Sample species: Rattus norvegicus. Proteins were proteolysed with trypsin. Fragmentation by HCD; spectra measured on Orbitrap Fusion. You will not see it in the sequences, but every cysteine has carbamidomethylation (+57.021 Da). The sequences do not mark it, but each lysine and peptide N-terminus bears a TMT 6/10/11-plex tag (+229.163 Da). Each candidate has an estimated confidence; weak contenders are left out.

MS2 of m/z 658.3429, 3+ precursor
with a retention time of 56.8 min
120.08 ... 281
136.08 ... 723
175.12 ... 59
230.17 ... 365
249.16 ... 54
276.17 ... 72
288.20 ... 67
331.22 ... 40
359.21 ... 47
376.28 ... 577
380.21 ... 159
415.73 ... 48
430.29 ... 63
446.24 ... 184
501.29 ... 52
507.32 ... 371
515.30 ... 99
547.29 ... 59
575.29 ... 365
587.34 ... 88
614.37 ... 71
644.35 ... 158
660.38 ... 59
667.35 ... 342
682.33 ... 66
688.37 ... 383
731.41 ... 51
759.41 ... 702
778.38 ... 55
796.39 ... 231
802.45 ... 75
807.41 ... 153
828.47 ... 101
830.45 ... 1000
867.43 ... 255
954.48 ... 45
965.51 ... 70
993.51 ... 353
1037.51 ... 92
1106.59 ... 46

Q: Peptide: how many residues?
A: 13 residues in total.

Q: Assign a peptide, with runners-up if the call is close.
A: TDEIAAYLAECMK
Posterior probability: 99%
Other candidates: nothing close

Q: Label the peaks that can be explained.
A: 136.08 (imm(Y)) | 230.17 (whole tag) | 331.22 (b1) | 376.28 (y1) | 446.24 (b2) | 507.32 (y2) | 547.29 (a3) | 575.29 (b3) | 660.38 (a4) | 667.35 (y3) | 688.37 (b4) | 731.41 (a5) | 759.41 (b5) | 778.38 (y4-18) | 796.39 (y4) | 802.45 (a6) | 830.45 (b6) | 867.43 (y5) | 965.51 (a7) | 993.51 (b7) | 1106.59 (b8)